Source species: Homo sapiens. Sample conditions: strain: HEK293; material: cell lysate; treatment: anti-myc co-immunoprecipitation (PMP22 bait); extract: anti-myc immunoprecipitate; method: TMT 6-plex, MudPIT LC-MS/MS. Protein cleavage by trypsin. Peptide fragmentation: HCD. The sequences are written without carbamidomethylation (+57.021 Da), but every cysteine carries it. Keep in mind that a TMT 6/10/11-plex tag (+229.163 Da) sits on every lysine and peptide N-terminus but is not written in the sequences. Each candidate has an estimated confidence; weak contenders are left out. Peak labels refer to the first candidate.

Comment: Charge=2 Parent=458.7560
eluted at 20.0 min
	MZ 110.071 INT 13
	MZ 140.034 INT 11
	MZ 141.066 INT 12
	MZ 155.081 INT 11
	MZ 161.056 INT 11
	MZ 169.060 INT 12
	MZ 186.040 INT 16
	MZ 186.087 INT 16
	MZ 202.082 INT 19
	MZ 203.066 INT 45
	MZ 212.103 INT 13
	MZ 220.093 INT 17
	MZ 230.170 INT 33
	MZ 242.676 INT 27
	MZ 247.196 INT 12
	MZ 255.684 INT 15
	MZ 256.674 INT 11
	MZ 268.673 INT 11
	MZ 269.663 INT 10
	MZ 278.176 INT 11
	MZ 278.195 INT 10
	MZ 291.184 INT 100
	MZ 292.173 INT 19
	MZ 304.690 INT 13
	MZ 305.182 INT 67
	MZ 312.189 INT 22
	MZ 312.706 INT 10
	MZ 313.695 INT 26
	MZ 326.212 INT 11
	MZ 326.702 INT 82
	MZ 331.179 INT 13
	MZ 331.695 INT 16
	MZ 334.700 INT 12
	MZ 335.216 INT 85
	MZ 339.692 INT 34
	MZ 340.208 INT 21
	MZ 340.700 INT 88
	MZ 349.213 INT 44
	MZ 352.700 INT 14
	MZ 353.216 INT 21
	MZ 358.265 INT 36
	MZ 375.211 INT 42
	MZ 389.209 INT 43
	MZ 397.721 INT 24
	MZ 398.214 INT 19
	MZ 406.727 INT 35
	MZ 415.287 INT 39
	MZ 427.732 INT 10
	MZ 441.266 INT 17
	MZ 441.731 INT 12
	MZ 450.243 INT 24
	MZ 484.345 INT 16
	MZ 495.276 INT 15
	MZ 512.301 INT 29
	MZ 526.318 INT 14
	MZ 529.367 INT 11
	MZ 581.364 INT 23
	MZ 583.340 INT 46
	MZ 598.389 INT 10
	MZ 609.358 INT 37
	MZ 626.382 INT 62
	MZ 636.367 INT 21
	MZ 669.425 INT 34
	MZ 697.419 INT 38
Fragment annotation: no ion series assigned
Match: unassigned
Measured neutral mass: 915.497 Da